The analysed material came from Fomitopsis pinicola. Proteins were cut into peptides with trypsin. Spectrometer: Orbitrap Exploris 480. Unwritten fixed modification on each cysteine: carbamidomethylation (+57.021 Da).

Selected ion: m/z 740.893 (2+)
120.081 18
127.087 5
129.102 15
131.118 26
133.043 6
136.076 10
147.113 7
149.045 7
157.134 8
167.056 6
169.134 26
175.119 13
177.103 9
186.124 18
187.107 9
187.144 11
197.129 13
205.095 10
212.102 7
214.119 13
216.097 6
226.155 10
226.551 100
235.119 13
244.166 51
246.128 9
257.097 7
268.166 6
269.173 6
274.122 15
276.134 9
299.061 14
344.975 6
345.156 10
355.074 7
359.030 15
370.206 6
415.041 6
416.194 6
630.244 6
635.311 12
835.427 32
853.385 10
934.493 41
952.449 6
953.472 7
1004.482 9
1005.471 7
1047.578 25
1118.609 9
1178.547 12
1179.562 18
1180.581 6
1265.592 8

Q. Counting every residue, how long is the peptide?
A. 15 residues.

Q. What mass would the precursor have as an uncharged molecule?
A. 1479.771 Da; that is (m/z − 1.00728) times 2.

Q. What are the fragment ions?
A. 175.119: y1, 635.311: y6, 835.427: y8, 934.493: y9, 1047.578: y10, 1118.609: y11, 205.095: b2, 276.134: b3, 345.156: b4-H2O, 416.194: b5-H2O, 177.103: a2, 120.081: imm. F

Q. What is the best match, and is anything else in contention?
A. GFASAIVSLSTQGSR
Confidence: firm, 99%

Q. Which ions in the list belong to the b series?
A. b2 and b3.

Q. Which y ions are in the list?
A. y1, y6, y8, y9, y10 and y11.